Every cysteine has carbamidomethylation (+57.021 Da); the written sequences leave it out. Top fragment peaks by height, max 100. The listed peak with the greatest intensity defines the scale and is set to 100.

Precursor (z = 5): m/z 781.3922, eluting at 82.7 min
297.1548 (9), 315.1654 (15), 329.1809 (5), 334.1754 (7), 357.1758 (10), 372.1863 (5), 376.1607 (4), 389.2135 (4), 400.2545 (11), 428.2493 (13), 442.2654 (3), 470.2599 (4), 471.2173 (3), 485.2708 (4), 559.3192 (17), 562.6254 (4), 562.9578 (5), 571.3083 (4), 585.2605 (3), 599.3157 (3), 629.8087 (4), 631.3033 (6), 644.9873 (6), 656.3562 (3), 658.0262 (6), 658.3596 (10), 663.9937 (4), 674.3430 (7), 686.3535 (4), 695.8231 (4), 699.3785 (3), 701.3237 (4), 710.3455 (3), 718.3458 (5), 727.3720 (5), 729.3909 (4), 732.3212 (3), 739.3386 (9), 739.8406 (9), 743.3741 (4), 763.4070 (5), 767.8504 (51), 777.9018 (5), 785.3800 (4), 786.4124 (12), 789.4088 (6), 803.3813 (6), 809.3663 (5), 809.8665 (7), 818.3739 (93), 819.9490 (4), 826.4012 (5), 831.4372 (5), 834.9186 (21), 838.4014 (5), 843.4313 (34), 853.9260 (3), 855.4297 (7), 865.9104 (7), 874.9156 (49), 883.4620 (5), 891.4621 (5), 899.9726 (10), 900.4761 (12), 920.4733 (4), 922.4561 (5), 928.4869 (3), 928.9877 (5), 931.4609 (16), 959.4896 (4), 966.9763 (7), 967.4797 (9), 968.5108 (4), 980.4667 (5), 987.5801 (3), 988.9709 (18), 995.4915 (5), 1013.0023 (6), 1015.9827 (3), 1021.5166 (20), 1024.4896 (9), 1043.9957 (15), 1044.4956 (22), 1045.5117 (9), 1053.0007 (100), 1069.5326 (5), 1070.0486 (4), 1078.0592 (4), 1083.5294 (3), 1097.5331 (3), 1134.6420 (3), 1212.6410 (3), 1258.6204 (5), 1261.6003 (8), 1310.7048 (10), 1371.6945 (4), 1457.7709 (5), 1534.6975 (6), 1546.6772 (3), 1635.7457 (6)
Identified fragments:
  1053.0007 y20++
  818.3739 y15++
  767.8504 y14++
  874.9156 y16++
  843.4313 b15++
  1044.4956 y20-NH3++
  834.9186 b15-NH3++
  1021.5166 b19++
  988.9709 y18++
  559.3192 y5
  931.4609 y17++
  315.1654 b3
  1043.9957 y20-H2O++
  428.2493 b4
  900.4761 b16++ M+1
  786.4124 b14++
  400.2545 a4
  1310.7048 b12
  357.1758 internal QID
  899.9726 b16++
  739.8406 y13++ M+1
  1024.4896 y19++
  297.1548 b3-H2O
  739.3386 y13++
  1261.6003 y11
  865.9104 y16-H2O++
  855.4297 b8
  674.3430 y6
  809.8665 y15-NH3++
  803.3813 y7
  1534.6975 y14
  1013.0023 b19-NH3++
  1635.7457 y15
  631.3033 y11++
  777.9018 b14-NH3++
  809.3663 y15-H2O++
  838.4014 b8-NH3
  329.1809 internal TNI
  727.3720 b7
  1457.7709 b13
  980.4667 y18-NH3++
  891.4621 b16-NH3++
  922.4561 y17-H2O++
  928.9877 b17++ M+1
  372.1863 y3-NH3
  729.3909 b13++
  785.3800 y7-H2O
  695.8231 y12++
  1078.0592 b20++
  376.1607 internal FNN
  968.5108 b9
  485.2708 b5
  389.2135 y3
  699.3785 a7
  928.4869 b17++
  1015.9827 y19-NH3++
  710.3455 b7-NH3
  599.3157 b6
Peptide call: VTNIGNQQIDKVFNNIGADLLTGSESENKEDGLQNK
Confidence: 99%
Chemical formula: C164H268N48O62
Organism: Homo sapiens
Observed mass: 3901.925 Da
Order not fixed by the main ion series: V1-N3, D10-V12, S26-K29, G32-L33, Q34-K36

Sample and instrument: Source species: Homo sapiens. Experimental condition: strain: A549; material: cells; treatment: TNF-alpha; extract: FLAG-TNF receptor complex pull-down, in-gel digestion; method: SILAC labelling; fraction: 3. Enzymatic digestion was performed using trypsin. Ion dissociation was performed by HCD.